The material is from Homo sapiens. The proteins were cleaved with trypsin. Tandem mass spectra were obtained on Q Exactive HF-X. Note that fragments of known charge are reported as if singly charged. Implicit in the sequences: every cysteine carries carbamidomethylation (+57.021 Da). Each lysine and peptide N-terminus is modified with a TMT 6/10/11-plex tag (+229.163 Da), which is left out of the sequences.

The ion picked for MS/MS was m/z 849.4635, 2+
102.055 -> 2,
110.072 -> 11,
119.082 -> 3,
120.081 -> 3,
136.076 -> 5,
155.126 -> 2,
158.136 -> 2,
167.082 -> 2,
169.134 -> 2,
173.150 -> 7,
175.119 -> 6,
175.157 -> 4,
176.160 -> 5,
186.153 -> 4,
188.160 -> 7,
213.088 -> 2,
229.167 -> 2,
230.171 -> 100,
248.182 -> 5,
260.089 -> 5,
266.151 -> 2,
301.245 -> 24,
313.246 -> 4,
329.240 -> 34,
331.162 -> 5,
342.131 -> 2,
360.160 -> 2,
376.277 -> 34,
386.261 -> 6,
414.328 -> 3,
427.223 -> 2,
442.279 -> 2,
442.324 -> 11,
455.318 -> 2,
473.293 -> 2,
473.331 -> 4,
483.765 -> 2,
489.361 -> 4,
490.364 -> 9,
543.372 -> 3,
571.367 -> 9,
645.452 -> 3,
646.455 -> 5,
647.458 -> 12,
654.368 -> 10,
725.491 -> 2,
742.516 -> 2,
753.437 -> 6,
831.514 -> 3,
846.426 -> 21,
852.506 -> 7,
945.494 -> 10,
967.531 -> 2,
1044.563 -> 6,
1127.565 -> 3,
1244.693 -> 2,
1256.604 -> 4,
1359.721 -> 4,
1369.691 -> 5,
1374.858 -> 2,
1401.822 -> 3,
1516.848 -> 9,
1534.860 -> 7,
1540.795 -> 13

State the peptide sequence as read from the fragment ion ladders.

Precursor m/z 849.4635, charge 2+, neutral mass 1696.912 Da.

From the C-terminus, the y series, with water plus one proton (19.018) as its origin:
y ion 654.368: +635.350 = residues not identified by this step
y ion 753.437: +99.069 = V
y ion 852.506: +99.069 = V
y ion 967.531: +115.025 = D
y ion 1127.565: +160.034 = C(+57.02)
y ion 1256.604: +129.039 = E
y ion 1369.691: +113.087 = L/I
Last y ion to whole peptide (MH+): 328.23 = V with the terminal +229.16

Reading the b ions from the N-terminus, with a proton (1.007) as the start:
b1 329.240: +328.233 = V with the terminal +229.16
b2 442.324: +113.084 = L/I
b3 571.367: +129.043 = E
b5 846.426: +275.059 = a gap that fits C(+57.02) + D (order open)
b6 945.494: +99.068 = V
b7 1044.563: +99.069 = V
b8 1401.822: +357.259 = K(+229.16)
b9 1516.848: +115.026 = D
From the end of the b ladder to the whole peptide (MH+, less water): 163.06 = Y

The matched sequence, VIECDVVKDY, has a theoretical mass of 1696.911 Da. Telling L from I takes more than these masses.

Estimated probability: 0.99
Assignments: immonium E 102.055, immonium Y 136.076, cleaved tag 230.171, a1 301.245, b1 329.240, a2 414.328, b2 442.324, a3 543.372, b3 571.367, y3 654.368, y4 753.437, b5 846.426, y5 852.506, b6 945.494, y6 967.531, b7 1044.563, y7 1127.565, y8 1256.604, y9 1369.691, b8 1401.822, b9 1516.848